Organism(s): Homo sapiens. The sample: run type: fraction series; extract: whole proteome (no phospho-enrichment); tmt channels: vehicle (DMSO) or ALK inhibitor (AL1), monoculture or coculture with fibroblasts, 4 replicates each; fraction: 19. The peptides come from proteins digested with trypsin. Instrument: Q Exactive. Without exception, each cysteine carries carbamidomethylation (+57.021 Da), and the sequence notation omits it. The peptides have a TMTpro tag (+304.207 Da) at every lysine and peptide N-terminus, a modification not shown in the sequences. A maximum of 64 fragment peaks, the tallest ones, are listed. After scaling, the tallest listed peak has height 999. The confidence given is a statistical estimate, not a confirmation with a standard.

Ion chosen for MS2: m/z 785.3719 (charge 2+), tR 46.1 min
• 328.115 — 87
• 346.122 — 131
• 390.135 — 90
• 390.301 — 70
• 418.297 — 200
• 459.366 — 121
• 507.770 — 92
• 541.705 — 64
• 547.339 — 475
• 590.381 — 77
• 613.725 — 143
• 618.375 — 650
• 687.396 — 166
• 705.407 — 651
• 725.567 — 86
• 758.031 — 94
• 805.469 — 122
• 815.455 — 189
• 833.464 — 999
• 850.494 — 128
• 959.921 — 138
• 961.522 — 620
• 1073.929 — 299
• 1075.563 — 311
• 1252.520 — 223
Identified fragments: 418.30 -> b1 +L, 547.34 -> b2 +E, 618.38 -> b3 +A, 705.41 -> b4 +S, 833.46 -> b5 +Q, 961.52 -> b6 +Q, 1075.56 -> b7 +N, 390.14 -> y3-H2O, 687.40 -> b4-H2O, 815.46 -> b5-H2O, 390.30 -> a1, 590.38 -> a3, 805.47 -> a5, 328.12 -> internal SEE-H2O, 346.12 -> internal SEE
Matches: {"LEASQQNSEEM": "99%"}
Mass error: -1.3 ppm | Matched intensity: 78% | Source protein: B-cell CLL/lymphoma 7 protein family member A (BCL7A, Q4VC05) | Neutral mass: 1568.729 Da